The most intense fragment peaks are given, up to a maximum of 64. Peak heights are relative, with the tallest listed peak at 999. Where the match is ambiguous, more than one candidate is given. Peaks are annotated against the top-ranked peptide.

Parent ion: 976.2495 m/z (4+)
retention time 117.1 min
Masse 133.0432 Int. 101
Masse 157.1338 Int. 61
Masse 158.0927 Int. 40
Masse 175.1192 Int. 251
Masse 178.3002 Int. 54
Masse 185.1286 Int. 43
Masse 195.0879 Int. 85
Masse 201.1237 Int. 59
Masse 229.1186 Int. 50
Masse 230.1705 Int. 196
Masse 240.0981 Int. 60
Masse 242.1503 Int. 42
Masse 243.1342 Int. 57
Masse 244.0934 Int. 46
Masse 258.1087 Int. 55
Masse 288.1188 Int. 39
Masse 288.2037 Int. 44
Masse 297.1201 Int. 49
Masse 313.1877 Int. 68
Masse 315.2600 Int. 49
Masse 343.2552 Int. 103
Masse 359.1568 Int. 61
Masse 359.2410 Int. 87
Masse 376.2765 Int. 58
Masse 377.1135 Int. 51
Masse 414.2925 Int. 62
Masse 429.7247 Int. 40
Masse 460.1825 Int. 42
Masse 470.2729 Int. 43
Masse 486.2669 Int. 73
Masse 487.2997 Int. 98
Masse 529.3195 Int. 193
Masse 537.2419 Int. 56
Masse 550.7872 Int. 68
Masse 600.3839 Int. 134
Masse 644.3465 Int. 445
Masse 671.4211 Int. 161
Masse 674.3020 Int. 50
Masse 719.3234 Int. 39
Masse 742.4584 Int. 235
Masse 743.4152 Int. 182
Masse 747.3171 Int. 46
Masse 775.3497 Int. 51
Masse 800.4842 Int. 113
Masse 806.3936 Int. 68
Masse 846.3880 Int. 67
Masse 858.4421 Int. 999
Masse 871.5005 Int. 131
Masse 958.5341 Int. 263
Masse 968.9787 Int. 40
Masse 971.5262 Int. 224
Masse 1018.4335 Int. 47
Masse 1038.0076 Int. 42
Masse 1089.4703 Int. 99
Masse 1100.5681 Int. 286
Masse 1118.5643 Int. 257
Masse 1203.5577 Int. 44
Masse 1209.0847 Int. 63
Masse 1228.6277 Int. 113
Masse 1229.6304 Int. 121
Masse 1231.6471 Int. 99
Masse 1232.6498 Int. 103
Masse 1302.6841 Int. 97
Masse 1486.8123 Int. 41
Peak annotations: immonium C(cam) at 133.0432; internal LA-CO at 157.1338; y1-NH3 at 158.0927; y1 at 175.1192; internal LA at 185.1286; internal HG at 195.0879; internal DL-CO at 201.1237; internal DL at 229.1186; whole tag at 230.1705; internal EQ-H2O at 240.0981; internal LQ at 242.1503; internal LE at 243.1342; internal NE at 244.0934; internal EQ at 258.1087; internal SEA at 288.1188; y2 at 288.2037; internal ALQ at 313.1877; a1 at 315.2600; b1 at 343.2552; internal SEAA at 359.1568; y3 at 359.2410; internal C(cam)SE at 377.1135; b2 at 414.2925; y4-NH3 at 470.2729; y4 at 487.2997; b3 at 529.3195; y5 at 600.3839; b4 at 644.3465; y6 at 671.4211; y7 at 742.4584; b5 at 743.4152; b6 at 858.4421; y8 at 871.5005; y9 at 958.5341; b16(2+) at 968.9787; b7 at 971.5262; b8 at 1100.5681; y10 at 1118.5643; b9 at 1228.6277; b9 M+1 at 1229.6304; y11 at 1231.6471; y11 M+1 at 1232.6498; y12 at 1302.6841; y14 at 1486.8123
Proposed peptide: (tmt)-LADDVDLEQVANETHGHVGADLAALC(cam)SEAALQAIR
Assignment confidence: firm
Mods: a TMT 6/10/11-plex tag on the N-terminus and carbamidomethylation on C26; Formula: C162[13C]4H270N47[15N]O58S; Theoretical neutral mass: 3900.9479 Da; Mass error: +5.4 ppm; Cleavages seen: 23 of 34; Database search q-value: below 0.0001; Protein match: Transitional endoplasmic reticulum ATPase (Vcp, Q01853); Location: 390-424; Species: Mus musculus

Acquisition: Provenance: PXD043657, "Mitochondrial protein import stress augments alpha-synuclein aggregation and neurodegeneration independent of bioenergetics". Species of origin: Mus musculus. Sample details: material: spinal cord, Triton X-100 insoluble fraction; extract: 0.5% Triton X-100 insoluble fraction. The digest was prepared with trypsin. What were the spectra measured on? Orbitrap Fusion Lumos.